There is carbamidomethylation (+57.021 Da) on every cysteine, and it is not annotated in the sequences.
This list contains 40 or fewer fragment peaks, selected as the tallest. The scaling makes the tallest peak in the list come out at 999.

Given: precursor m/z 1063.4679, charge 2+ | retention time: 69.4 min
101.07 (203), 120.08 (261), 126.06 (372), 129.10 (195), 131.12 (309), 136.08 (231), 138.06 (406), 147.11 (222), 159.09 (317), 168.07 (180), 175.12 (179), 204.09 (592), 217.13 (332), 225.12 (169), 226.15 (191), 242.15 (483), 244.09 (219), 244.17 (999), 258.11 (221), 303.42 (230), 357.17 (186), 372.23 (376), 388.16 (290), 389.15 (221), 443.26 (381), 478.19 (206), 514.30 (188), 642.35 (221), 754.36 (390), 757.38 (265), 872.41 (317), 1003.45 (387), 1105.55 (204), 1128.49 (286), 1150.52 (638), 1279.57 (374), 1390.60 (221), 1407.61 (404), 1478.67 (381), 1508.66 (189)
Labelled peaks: y1 +R (175.12), y6 (754.36), y12 (1407.61), y13 +T (1508.66), b3 +SNW (388.16), y12-NH3 (1390.60), imm Y (136.08), imm W (159.09)
Sequences that fit:
1. SNWVMTAAHCVDSPMTYR 90%
Elemental formula: C90H136N26O28S3 | Monoisotopic mass: 2124.9180 Da | Backbone bonds with an ion: 5 of 17 | From protein: Chymotrypsin-like elastase family member 1 (Cela1, Q91X79) | Protein positions: 63-80 | Protein's organism: Mus musculus | Stretches of unproven order: S1-W3, V4-M5, A7-D12, S13-Y17

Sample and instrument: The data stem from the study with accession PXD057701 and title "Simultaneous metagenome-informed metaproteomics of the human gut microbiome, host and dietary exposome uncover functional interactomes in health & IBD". The study covers Homo sapiens and Mus musculus. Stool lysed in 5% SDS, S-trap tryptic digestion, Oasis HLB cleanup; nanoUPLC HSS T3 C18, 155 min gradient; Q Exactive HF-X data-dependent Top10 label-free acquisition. Enzyme: trypsin. Peptides were fragmented with HCD.